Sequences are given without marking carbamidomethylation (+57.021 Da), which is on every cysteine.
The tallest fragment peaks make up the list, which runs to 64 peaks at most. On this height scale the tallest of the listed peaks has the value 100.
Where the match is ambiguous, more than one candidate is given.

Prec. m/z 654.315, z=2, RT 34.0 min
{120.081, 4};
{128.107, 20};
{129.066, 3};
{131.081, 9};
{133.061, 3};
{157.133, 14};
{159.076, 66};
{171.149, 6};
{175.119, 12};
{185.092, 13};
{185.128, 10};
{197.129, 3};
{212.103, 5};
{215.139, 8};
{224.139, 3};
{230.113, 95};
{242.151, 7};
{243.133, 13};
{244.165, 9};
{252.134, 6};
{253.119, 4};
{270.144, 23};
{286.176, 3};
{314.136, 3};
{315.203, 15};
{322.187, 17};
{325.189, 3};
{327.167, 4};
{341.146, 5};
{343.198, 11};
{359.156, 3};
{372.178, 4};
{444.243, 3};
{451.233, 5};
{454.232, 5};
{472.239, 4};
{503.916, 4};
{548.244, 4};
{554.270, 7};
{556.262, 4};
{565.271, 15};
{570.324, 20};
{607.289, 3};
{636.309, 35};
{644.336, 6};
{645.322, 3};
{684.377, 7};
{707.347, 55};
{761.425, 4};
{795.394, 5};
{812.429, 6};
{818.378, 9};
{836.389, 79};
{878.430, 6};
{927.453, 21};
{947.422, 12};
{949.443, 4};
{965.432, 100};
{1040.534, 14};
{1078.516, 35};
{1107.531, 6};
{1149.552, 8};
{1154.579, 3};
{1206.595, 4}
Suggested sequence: TGALEEAANEFR
Conf.: confident, 99%
Mods: none | Molecular formula: C55H86N16O21 | Theoretical neutral mass: 1306.6153 Da | Cleavages seen: 10 of 11 | Protein match: Phosphoenolpyruvate-dependent phosphotransferase system (ptsP, P37177) | Location: 213-224 | Protein's organism: Escherichia coli | Neutral mass: 1306.615 Da | Peptide ends: one end was not made by the enzyme
Fragment ions:
120.08 Imm-F
129.07 internal-GA
131.08 a2
157.13 internal-AL-CO
159.08 b2
175.12 y1
185.13 internal-AL
212.10 b3-H2O
215.14 internal-LE-CO
230.11 b3
242.15 internal-GAL
243.13 internal-LE
315.20 a4
322.19 y2
325.19 b4-H2O
343.20 b4
372.18 internal-LEE
444.24 a5
451.23 y3
454.23 b5-H2O
472.24 b5
548.24 y4-NH3
565.27 y4
636.31 y5
707.35 y6
818.38 y7-H2O
836.39 y7
947.42 y8-H2O
965.43 y8
1078.52 y9
1149.55 y10

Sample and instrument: The study's record names Escherichia coli and Saccharomyces cerevisiae. The digesting enzyme was trypsin. How were the spectra acquired? On Orbitrap Exploris 480, using HCD.